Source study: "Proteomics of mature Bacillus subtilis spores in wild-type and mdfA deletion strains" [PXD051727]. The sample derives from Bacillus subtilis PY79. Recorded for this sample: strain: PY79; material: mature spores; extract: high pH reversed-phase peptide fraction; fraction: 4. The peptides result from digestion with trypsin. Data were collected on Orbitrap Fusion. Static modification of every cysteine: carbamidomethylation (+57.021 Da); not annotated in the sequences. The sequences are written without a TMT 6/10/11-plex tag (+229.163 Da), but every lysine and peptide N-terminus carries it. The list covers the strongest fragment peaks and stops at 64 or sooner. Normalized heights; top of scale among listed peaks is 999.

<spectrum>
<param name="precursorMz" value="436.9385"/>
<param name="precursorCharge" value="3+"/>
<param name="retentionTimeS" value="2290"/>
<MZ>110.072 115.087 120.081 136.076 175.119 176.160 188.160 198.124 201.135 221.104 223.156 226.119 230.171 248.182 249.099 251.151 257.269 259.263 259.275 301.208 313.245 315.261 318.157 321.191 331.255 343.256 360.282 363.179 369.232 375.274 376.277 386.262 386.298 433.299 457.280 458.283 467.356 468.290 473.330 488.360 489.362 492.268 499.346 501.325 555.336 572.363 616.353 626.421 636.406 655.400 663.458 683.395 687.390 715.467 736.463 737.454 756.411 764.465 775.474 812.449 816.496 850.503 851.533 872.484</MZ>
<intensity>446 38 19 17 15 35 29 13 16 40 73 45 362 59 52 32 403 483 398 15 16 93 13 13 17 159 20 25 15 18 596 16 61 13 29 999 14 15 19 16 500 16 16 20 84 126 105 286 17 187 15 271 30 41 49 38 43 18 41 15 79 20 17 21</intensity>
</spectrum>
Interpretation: LDPQHIK - very strong
Modifications: only the fixed ones; Chemical formula: C54[13C]8H103N13[15N]2O15; Precursor error: -2.3 ppm; Bonds covered: 6 of 6; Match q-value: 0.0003; Taxon: Bacillus subtilis; Order not fixed by the main ion series: none
Identified fragments: 110.072 [H immonium] | 198.124 [int. PQ-CO] | 223.156 [int. HI-CO] | 226.119 [int. PQ] | 230.171 [intact tag] | 251.151 [int. HI] | 315.261 [a1] | 343.256 [b1] | 363.179 [int. PQH] | 369.232 [y4-NH3^2] | 376.277 [y1] | 458.283 [b2] | 489.362 [y2] | 555.336 [b3] | 626.421 [y3] | 655.400 [a4] | 683.395 [b4] | 737.454 [y4-NH3] | 851.533 [y5]